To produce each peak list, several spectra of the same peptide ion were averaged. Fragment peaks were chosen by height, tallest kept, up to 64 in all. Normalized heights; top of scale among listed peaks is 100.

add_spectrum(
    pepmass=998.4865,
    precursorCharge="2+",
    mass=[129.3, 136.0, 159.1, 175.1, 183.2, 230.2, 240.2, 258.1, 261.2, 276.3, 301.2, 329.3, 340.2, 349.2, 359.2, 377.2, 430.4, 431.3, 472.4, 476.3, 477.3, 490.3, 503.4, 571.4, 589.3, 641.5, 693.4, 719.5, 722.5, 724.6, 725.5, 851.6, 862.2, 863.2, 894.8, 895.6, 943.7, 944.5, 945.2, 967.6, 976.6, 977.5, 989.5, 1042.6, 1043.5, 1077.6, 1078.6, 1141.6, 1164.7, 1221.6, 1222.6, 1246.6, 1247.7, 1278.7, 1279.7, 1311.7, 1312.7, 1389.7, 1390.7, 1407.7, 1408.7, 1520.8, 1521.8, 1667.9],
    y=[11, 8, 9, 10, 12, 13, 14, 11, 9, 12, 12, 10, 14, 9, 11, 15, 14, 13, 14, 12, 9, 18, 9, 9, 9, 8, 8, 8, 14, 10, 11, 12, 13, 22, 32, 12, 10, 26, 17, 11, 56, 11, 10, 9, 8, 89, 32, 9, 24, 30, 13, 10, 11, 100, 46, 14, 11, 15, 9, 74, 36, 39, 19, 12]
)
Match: VTGAFLEGGSPEEYEALAR
Assignment confidence: near certain
Chemical formula: C88H134N22O31; Calculated monoisotopic mass: 1994.9585 Da; Share of listed intensity explained: 60%; Backbone bonds with an ion: 13 of 18
Labelled peaks: immonium Y = 136.0, y1 = 175.1, b2-18 = 183.2, a3 = 230.2, b3-18 = 240.2, b3 = 258.1, a4 = 301.2, b4 = 329.3, y3 = 359.2, y4 = 430.4, b5 = 476.3, b6-18 = 571.4, b6 = 589.3, y6 = 722.5, y7 = 851.6, precursor-18^2+ = 989.5, y9 = 1077.6, y9 M+1 = 1078.6, y10 = 1164.7, y11 = 1221.6, y11 M+1 = 1222.6, y12 = 1278.7, y12 M+1 = 1279.7, y13-18 = 1389.7, y13 = 1407.7, y13 M+1 = 1408.7, y14 = 1520.8, y14 M+1 = 1521.8, y15 = 1667.9

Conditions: Sample: Zea mays. The spectra were recorded with HCD fragmentation. Low-resolution MS/MS; allow 0.5 m/z on fragment masses.